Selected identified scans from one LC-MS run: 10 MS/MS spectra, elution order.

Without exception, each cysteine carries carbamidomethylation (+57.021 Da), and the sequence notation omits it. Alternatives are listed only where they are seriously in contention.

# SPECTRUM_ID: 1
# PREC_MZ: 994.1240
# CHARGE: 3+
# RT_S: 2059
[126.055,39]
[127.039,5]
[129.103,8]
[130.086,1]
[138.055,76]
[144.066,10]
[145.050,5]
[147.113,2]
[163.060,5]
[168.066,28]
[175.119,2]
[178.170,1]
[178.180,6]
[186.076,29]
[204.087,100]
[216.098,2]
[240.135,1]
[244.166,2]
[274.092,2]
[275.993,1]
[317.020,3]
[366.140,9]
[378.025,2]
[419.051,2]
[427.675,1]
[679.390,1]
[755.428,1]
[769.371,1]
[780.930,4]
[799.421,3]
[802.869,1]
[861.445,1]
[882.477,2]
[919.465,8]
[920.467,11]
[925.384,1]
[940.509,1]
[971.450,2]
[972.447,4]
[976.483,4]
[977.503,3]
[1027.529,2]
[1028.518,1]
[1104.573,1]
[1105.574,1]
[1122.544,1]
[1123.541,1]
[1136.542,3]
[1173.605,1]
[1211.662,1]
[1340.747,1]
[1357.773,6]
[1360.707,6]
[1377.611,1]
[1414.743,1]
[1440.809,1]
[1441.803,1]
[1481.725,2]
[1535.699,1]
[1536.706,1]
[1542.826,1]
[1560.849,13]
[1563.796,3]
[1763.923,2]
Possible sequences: {"KVEVEAVN(+1622.58)ATAVK": "90%"}
Explained intensity: 66%
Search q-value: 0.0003
Identified fragments: y1-H2O at 129.103, y1-NH3 at 130.086, ox HexNAc fragment at 138.055, ox HexNAc fragment at 144.066, y1 at 147.113, ox HexNAc-2H2O at 168.066, ox HexNAc-H2O at 186.076, ox HexNAc at 204.087, ox HexHexNAc at 366.140, Y0^2+ at 679.390, b7 at 755.428, Y1^2+ at 780.930, Y2^2+ at 882.477, b9 at 940.509, b12 at 1211.662, Y0 at 1357.773, Y1 at 1560.849, Y2 at 1763.923

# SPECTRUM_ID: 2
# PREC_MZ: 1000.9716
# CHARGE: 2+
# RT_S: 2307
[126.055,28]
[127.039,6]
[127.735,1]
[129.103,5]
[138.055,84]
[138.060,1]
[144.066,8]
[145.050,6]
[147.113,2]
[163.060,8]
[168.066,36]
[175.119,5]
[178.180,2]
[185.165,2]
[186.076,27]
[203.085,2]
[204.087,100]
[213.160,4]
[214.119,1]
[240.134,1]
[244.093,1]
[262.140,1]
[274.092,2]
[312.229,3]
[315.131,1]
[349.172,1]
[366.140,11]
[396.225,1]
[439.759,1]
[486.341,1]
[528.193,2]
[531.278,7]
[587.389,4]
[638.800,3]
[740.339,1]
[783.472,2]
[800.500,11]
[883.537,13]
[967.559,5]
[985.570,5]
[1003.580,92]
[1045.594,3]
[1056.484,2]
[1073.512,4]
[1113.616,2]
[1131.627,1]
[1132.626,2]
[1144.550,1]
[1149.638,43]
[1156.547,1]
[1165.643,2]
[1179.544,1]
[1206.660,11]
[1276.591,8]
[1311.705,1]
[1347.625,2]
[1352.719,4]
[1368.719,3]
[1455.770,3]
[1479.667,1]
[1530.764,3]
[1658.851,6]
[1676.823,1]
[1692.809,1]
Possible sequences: {"N(+1200.43)VTVVLR": "90%"}
Explained intensity: 75%
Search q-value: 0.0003
Identified fragments: ox HexNAc fragment at 138.055, ox HexNAc fragment at 144.066, ox HexNAc-2H2O at 168.066, y1 at 175.119, VL-CO internal at 185.165, ox HexNAc-H2O at 186.076, ox HexNAc at 204.087, VL internal at 213.160, b2 at 214.119, VVL internal at 312.229, ox HexHexNAc at 366.140, b4-H2O at 396.225, y4 at 486.341, ox Hex2HexNAc at 528.193, y5 at 587.389, Y0 at 800.500, Y1 at 1003.580, Y1+Fuc at 1149.638, Y2 at 1206.660, Y2+Fuc at 1352.719, Y3 at 1368.719, Y4 at 1530.764, Y5 at 1692.809

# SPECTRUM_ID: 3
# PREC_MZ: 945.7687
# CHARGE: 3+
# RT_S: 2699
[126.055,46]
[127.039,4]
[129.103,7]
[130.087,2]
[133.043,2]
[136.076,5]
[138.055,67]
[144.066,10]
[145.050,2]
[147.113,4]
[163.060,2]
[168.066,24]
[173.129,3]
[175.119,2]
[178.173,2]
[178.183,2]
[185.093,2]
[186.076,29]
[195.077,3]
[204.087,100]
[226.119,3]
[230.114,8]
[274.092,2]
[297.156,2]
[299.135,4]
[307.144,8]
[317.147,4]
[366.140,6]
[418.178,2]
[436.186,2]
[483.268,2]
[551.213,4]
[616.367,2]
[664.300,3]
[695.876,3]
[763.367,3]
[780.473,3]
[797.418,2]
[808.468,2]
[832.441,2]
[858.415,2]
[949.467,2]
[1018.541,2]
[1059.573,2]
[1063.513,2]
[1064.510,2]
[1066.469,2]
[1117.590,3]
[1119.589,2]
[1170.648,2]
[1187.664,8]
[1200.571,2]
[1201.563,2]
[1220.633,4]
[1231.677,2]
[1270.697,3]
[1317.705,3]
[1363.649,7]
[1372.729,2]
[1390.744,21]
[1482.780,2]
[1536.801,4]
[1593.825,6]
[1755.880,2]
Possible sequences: {"KN(+1647.61)ITDLVEGAK": "90%"}
Explained intensity: 64%
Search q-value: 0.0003
Identified fragments: y1-H2O at 129.103, y1-NH3 at 130.087, ox HexNAc fragment at 138.055, ox HexNAc fragment at 144.066, y1 at 147.113, ox HexNAc-2H2O at 168.066, ox HexNAc-H2O at 186.076, ox HexNAc at 204.087, b2-NH3 at 226.119, ox HexHexNAc at 366.140, y6 at 616.367, Y1^2+ at 695.876, Y2^2+ at 797.418, y8 at 832.441, y10 at 1059.573, Y0 at 1187.664, Y1 at 1390.744, Y1+Fuc at 1536.801, Y2 at 1593.825, Y3 at 1755.880

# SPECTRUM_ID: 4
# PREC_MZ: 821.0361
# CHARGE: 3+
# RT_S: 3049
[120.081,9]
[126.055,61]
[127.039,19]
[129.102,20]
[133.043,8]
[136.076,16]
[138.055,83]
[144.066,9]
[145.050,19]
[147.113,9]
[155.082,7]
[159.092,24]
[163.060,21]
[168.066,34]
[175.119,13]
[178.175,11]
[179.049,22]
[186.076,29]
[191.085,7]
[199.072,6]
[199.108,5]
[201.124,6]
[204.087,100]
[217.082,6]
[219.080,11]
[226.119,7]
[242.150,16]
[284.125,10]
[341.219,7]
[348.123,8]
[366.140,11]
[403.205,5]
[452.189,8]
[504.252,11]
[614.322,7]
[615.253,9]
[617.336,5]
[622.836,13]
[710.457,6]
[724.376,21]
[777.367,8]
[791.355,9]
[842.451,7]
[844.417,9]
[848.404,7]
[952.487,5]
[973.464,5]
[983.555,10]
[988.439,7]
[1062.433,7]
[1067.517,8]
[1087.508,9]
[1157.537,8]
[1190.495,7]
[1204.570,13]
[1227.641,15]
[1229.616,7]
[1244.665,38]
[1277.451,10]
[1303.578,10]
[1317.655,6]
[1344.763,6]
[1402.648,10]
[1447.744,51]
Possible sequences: {"FN(+1216.42)GTDIHSLIK": "90%"}
Explained intensity: 47%
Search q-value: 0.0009
Identified fragments: immonium F at 120.081, y1-H2O at 129.102, ox HexNAc fragment at 138.055, ox HexNAc fragment at 144.066, y1 at 147.113, ox HexNAc-2H2O at 168.066, ox HexNAc-H2O at 186.076, TD-H2O internal at 199.072, SL internal at 201.124, ox HexNAc at 204.087, TD internal at 217.082, ox HexHexNAc at 366.140, Y0^2+ at 622.836, y6 at 710.457, Y1^2+ at 724.376, y9 at 983.555, Y0 at 1244.665, Y1 at 1447.744

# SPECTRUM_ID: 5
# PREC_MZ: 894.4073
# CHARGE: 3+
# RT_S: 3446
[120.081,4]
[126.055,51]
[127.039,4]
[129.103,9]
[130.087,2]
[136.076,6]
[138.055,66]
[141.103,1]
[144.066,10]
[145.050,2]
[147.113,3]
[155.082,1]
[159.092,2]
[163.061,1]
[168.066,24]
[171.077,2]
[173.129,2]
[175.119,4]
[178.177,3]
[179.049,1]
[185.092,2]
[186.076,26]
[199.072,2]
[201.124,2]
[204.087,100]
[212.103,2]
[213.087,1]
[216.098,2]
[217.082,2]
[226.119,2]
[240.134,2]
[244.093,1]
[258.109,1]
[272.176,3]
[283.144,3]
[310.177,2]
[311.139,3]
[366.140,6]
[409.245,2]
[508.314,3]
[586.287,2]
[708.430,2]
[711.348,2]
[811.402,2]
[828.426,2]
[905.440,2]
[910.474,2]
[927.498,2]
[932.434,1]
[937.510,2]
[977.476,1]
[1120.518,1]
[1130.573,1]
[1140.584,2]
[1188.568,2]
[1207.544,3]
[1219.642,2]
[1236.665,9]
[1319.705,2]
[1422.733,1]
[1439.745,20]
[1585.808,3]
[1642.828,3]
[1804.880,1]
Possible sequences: {"WIN(+1444.53)DTVVVYK": "90%"}
Explained intensity: 73%
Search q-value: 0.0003
Identified fragments: y1-H2O at 129.103, y1-NH3 at 130.087, immonium Y at 136.076, ox HexNAc fragment at 138.055, ox HexNAc fragment at 144.066, y1 at 147.113, immonium W at 159.092, ox HexNAc-2H2O at 168.066, TV-CO internal at 173.129, ox HexNAc-H2O at 186.076, DT-H2O internal at 199.072, TV internal at 201.124, ox HexNAc at 204.087, DT internal at 217.082, a2 at 272.176, y2 at 310.177, ox HexHexNAc at 366.140, y3 at 409.245, y4 at 508.314, y6 at 708.430, b6-H2O at 711.348, b7-NH3 at 811.402, b7 at 828.426, b8-NH3 at 910.474, b8 at 927.498, Y0 at 1236.665, Y1 at 1439.745, Y1+Fuc at 1585.808, Y2 at 1642.828, Y3 at 1804.880

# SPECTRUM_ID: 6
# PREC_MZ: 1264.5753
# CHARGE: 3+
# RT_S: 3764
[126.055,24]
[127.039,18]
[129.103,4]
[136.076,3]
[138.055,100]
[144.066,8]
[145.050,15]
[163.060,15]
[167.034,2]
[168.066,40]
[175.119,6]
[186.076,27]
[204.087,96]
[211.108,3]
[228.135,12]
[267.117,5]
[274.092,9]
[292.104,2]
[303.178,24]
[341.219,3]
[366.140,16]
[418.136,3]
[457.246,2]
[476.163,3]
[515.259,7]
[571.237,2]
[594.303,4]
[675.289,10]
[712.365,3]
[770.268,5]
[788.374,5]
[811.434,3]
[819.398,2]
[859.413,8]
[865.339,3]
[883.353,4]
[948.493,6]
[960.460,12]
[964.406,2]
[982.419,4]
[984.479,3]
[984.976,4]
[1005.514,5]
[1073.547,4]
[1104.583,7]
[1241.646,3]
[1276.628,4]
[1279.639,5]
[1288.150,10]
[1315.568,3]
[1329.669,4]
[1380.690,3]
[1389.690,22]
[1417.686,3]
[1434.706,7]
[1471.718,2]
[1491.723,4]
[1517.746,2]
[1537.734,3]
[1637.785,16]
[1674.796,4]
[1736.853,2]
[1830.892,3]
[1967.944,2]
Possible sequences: {"VQLENQVHGVHFNITAICPDGAR plus an N-glycan near 1216 Da; its composition is open": "90%"}
Identified fragments: ox HexNAc fragment at 138.055, ox HexNAc fragment at 144.066, ox HexNAc-2H2O at 168.066, y1 at 175.119, ox HexNAc-H2O at 186.076, ox HexNAc at 204.087, b2-NH3 at 211.108, b2 at 228.135, y3 at 303.178, b3 at 341.219, ox HexHexNAc at 366.140, y5 at 515.259, y11^2+ at 594.303, y6 at 675.289, b6 at 712.365, y7 at 788.374, b7 at 811.434, y8 at 859.413, b8 at 948.493, y9 at 960.460, b9 at 1005.514, y10 at 1073.547, b10 at 1104.583, b11 at 1241.646, Y0^2+ at 1288.150, Y1^2+ at 1389.690, y13 at 1471.718

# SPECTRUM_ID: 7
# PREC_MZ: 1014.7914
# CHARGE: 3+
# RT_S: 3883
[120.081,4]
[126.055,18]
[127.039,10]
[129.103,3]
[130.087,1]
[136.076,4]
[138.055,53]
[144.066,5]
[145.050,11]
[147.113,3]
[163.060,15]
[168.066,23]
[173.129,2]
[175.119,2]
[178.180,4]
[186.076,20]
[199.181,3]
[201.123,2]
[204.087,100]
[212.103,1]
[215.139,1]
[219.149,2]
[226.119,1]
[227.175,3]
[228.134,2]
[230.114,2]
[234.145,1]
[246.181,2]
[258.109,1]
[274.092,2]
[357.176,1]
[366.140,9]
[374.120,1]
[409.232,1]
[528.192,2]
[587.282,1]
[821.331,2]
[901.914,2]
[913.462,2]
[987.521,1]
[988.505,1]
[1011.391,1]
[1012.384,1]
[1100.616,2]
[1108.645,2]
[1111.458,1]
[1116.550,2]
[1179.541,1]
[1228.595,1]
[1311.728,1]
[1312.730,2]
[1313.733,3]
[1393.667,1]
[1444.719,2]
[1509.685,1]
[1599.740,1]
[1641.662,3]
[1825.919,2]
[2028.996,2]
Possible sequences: {"LLFFDNYEHNTSVVK carrying about 1216 Da of N-glycan of unsettled composition": "90%"}
Identified fragments: immonium F at 120.081, y1-H2O at 129.103, y1-NH3 at 130.087, immonium Y at 136.076, ox HexNAc fragment at 138.055, ox HexNAc fragment at 144.066, y1 at 147.113, ox HexNAc-2H2O at 168.066, y3^2+ at 173.129, ox HexNAc-H2O at 186.076, a2 at 199.181, ox HexNAc at 204.087, b2 at 227.175, y2 at 246.181, ox HexHexNAc at 366.140, ox Hex2HexNAc at 528.192, y10-NH3^2+ at 587.282, b9 at 1179.541, y13 at 1599.740, Y0 at 1825.919, Y1 at 2028.996

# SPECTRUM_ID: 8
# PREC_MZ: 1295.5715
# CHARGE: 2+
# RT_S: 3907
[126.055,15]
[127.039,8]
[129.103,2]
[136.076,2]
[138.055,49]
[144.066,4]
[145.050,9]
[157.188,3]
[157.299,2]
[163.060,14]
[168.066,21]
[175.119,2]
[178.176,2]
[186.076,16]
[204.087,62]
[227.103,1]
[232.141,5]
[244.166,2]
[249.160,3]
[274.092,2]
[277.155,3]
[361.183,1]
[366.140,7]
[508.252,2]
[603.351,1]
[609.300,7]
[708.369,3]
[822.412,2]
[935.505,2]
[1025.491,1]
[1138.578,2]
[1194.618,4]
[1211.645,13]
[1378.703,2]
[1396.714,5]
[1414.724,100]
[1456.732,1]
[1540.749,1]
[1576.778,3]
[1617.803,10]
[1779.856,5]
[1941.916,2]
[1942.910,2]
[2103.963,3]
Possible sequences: {"YLINVTFEGR, glycosylated (about 1378 Da of glycan, composition uncertain)": "90%"}
Identified fragments: immonium Y at 136.076, ox HexNAc fragment at 138.055, ox HexNAc fragment at 144.066, ox HexNAc-2H2O at 168.066, y1 at 175.119, ox HexNAc-H2O at 186.076, ox HexNAc at 204.087, y2 at 232.141, a2 at 249.160, b2 at 277.155, y3 at 361.183, ox HexHexNAc at 366.140, y4 at 508.252, b5 at 603.351, y5 at 609.300, y6 at 708.369, y7 at 822.412, Y0 at 1211.645, Y1 at 1414.724, Y2 at 1617.803, Y3 at 1779.856, Y4 at 1941.916, Y4 iso1 at 1942.910, Y5 at 2103.963

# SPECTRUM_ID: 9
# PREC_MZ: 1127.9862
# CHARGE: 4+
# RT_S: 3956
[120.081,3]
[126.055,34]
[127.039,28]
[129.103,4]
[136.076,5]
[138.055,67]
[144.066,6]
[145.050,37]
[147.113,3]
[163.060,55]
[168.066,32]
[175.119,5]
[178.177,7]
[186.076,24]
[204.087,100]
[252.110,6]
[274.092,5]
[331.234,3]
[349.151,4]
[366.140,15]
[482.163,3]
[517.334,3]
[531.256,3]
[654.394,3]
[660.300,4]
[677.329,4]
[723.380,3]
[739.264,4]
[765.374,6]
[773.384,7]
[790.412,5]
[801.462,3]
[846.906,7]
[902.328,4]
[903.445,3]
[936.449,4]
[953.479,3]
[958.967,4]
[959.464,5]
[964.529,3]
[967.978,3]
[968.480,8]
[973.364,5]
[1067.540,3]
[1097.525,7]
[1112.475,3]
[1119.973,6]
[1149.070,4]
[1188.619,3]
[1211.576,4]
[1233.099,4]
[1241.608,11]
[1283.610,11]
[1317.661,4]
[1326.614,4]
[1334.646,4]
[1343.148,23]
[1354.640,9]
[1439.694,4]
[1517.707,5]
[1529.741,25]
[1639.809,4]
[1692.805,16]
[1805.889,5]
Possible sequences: {"ANYSLQIYPDESHYFHSVALK carrying about 2027 Da of N-glycan of unsettled composition": "90%"}
Identified fragments: immonium F at 120.081, y1-H2O at 129.103, immonium Y at 136.076, ox HexNAc fragment at 138.055, ox HexNAc fragment at 144.066, y1 at 147.113, ox HexNAc-2H2O at 168.066, ox HexNAc-H2O at 186.076, ox HexNAc at 204.087, y3 at 331.234, b3 at 349.151, ox HexHexNAc at 366.140, y5 at 517.334, b5-H2O at 531.256, y6 at 654.394, b6-NH3 at 660.300, b6 at 677.329, y13^2+ at 765.374, b7-NH3 at 773.384, b7 at 790.412, y7 at 801.462, y14^2+ at 846.906, y15^2+ at 903.445, b8-NH3 at 936.449, b8 at 953.479, y16-NH3^2+ at 958.967, y16-NH3^2+ iso1 at 959.464, y8 at 964.529, y18^2+ at 1067.540, y19^2+ at 1149.070, y10 at 1188.619, Y0^2+ at 1241.608, y11 at 1317.661, Y1^2+ at 1343.148, y13 at 1529.741, y14 at 1692.805, y15 at 1805.889

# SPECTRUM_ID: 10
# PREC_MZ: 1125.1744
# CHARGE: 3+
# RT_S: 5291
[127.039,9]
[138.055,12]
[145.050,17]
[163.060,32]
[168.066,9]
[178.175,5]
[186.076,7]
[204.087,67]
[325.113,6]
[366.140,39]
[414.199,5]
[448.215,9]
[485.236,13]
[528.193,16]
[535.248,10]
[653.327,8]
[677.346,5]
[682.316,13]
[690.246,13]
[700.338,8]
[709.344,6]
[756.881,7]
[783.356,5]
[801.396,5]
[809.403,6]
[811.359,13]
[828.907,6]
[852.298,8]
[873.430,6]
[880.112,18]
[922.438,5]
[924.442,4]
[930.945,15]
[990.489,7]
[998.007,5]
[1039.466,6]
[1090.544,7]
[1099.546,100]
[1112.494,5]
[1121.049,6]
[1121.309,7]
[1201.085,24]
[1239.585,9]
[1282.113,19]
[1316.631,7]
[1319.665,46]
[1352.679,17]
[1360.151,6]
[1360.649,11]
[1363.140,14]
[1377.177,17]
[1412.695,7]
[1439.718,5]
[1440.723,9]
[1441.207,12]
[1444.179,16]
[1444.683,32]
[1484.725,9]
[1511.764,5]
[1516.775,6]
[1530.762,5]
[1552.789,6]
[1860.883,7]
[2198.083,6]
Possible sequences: {"TNNISILLSDLEFSDTGR carrying about 1379 Da of N-glycan of unsettled composition": "90%"}
Identified fragments: ox HexNAc fragment at 138.055, ox HexNAc-2H2O at 168.066, ox HexNAc-H2O at 186.076, ox HexNAc at 204.087, ox HexHexNAc at 366.140, y4 at 448.215, ox Hex2HexNAc at 528.193, y5 at 535.248, y6 at 682.316, y7 at 811.359, y8 at 924.442, Y0^2+ at 998.007, y9 at 1039.466, Y1^2+ at 1099.546, Y2^2+ at 1201.085, y11 at 1239.585, Y3^2+ at 1282.113, y12 at 1352.679, Y4^2+ at 1363.140, b14-NH3 at 1530.762, y14 at 1552.789, Y1 at 2198.083

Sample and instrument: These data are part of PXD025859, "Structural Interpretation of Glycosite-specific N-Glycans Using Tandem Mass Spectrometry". The sample: organism: Mus musculus; material: brain; treatment: untreated; extract: MAX glycopeptide enrichment. Protein cleavage by trypsin. Peptides were fragmented with HCD and the spectra were recorded on Orbitrap Fusion Lumos.